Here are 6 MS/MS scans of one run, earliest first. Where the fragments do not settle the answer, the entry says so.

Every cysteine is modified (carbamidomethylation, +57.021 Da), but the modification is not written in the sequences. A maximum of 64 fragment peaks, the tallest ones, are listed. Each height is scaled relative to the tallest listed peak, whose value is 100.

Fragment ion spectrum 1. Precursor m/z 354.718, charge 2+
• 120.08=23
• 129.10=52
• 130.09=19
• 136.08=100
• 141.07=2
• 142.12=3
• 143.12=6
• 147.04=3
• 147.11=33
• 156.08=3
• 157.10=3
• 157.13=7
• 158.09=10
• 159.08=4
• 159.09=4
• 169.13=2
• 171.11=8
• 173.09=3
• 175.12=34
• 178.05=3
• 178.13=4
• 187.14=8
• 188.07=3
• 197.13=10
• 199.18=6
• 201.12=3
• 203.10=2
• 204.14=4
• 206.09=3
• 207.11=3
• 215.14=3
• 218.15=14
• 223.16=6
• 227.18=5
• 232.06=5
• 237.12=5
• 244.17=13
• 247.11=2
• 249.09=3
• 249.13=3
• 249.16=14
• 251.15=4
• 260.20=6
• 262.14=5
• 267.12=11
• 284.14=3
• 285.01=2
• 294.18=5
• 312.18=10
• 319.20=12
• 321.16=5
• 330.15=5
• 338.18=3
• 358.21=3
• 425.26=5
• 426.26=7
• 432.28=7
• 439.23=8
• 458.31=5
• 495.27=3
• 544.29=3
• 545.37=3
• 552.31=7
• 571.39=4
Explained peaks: no ion series assigned
Suggested sequence: none found

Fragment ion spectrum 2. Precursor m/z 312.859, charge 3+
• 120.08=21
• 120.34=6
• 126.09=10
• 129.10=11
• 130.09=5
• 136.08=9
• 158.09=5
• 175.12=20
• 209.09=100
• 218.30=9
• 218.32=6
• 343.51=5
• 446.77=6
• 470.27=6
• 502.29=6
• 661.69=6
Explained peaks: 175.12 (y1 +R) | 502.29 (y4 +DVL) | 158.09 (y1-NH3)
Suggested sequence: LIAHDVLR
Est. probability: 0.75

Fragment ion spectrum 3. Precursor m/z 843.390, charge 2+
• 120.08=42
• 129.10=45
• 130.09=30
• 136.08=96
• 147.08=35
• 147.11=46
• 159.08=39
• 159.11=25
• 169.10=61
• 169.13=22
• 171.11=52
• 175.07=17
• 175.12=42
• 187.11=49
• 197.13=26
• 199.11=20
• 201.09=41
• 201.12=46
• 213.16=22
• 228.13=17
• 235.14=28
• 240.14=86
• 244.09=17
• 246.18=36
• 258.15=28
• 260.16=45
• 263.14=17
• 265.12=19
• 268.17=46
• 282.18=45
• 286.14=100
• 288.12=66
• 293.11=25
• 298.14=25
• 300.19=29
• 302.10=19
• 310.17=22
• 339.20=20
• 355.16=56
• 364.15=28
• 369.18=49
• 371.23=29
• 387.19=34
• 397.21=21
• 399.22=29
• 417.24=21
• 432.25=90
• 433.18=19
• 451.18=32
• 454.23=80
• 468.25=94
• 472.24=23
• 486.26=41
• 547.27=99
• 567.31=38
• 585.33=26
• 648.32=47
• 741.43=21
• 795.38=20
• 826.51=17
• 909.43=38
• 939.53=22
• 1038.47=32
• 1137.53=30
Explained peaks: no ion series assigned
Suggested sequence: unidentified

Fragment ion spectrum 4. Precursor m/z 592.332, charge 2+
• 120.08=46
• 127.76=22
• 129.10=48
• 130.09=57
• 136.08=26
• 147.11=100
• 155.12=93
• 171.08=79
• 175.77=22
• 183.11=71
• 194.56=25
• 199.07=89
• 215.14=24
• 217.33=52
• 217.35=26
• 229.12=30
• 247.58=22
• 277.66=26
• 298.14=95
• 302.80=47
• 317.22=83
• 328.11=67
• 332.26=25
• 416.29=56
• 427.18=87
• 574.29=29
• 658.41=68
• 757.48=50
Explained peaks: no ion series assigned
Suggested sequence: no reliable match

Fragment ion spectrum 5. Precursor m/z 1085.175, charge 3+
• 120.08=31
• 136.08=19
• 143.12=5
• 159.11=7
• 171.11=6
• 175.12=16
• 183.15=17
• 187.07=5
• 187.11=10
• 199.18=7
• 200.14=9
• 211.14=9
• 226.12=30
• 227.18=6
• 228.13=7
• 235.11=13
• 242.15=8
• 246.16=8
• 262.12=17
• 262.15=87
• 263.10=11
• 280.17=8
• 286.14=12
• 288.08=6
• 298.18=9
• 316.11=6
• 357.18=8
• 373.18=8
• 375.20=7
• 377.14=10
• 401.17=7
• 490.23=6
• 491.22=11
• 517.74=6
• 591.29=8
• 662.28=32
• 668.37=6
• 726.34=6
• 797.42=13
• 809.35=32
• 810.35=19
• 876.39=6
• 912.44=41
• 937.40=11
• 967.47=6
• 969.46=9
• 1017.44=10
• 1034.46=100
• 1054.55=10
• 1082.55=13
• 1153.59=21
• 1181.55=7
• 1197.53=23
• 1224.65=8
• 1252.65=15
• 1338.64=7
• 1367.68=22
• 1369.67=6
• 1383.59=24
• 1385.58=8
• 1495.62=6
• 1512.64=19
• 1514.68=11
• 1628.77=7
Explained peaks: no ion series assigned
Suggested sequence: unidentified

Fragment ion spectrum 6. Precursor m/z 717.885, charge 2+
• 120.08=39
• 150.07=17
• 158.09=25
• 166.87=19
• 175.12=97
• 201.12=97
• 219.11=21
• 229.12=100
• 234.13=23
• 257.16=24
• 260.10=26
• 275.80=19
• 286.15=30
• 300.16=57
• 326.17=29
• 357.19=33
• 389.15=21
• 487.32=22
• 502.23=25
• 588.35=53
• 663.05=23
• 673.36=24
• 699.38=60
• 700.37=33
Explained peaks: no ion series assigned
Suggested sequence: unassigned

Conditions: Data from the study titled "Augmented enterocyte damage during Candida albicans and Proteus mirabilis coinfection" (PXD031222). The study's record names Candida albicans and Proteus mirabilis HI4320. Sample details: strain: HI4320; medium: KBM cell culture medium; treatment: none (unconditioned medium); time: 5 h. Protease: trypsin. Instrument: Q Exactive HF.